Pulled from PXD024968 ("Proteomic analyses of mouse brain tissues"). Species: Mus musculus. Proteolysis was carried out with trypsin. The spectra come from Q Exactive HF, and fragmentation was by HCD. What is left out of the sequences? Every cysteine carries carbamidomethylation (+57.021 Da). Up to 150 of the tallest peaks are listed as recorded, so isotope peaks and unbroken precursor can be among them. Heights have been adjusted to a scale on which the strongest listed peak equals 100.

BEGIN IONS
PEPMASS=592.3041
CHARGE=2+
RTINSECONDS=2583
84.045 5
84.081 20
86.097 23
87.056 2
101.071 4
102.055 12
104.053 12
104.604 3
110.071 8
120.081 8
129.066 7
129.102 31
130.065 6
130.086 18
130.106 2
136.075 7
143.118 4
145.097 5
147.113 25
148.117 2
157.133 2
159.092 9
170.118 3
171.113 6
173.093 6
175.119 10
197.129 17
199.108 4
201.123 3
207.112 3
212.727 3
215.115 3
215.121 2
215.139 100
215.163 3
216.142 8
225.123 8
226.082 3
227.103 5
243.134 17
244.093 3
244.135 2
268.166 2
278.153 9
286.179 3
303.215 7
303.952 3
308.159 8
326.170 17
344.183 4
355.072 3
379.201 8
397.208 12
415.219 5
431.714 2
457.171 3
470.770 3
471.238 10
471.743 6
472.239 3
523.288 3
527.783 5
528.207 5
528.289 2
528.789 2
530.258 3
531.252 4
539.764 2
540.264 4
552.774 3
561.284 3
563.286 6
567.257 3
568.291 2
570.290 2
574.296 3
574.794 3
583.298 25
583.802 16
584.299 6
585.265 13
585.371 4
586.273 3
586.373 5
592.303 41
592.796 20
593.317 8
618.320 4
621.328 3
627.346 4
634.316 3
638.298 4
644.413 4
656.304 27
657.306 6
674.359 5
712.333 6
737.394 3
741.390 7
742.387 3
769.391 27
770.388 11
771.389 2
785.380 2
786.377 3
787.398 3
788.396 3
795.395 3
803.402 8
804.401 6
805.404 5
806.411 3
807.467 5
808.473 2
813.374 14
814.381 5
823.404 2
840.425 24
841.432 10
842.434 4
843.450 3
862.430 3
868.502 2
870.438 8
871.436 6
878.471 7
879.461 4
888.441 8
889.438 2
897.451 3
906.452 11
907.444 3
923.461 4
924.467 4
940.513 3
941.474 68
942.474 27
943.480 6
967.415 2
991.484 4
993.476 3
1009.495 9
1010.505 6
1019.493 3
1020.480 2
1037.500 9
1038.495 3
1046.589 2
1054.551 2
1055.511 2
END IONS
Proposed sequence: ELTALAEQH[+15.9949]R
Confidence: likely, 70%
Runners-up: other, unlikely, 30%
Measured neutral mass: 1182.594 Da
Annotation: 175.119 -> y1; 585.265 -> y4; 656.304 -> y5; 769.391 -> y6; 840.425 -> y7; 941.474 -> y8; 471.238 -> y8^2+; 1054.551 -> y9; 527.783 -> y9^2+; 243.134 -> b2; 344.183 -> b3; 415.219 -> b4; 1009.495 -> b9; 567.257 -> y4-H2O; 638.298 -> y5-H2O; 823.404 -> y7-NH3; 923.461 -> y8-H2O; 225.123 -> b2-H2O; 326.170 -> b3-H2O; 397.208 -> b4-H2O; 991.484 -> b9-H2O; 102.055 -> a1; 215.139 -> a2; 583.298 -> parent-H2O^2+; 592.303 -> parent^2+; 145.097 -> internal TA-CO; 173.093 -> internal TA; 84.045 -> immonium E-H2O; 86.097 -> immonium L/I; 101.071 -> immonium Q; 110.071 -> immonium H; 216.142 -> a2 M+1; 244.135 -> b2 M+1; 471.743 -> y8^2+ M+1; 528.289 -> y9^2+ M+1; 528.789 -> y9^2+ M+2; 583.802 -> parent-H2O^2+ M+1; 584.299 -> parent-H2O^2+ M+2; 586.273 -> y4 M+1; 657.306 -> y5 M+1; 770.388 -> y6 M+1; 771.389 -> y6 M+2; 841.432 -> y7 M+1; 842.434 -> y7 M+2; 924.467 -> y8-H2O M+1; 942.474 -> y8 M+1; 943.480 -> y8 M+2; 1010.505 -> b9 M+1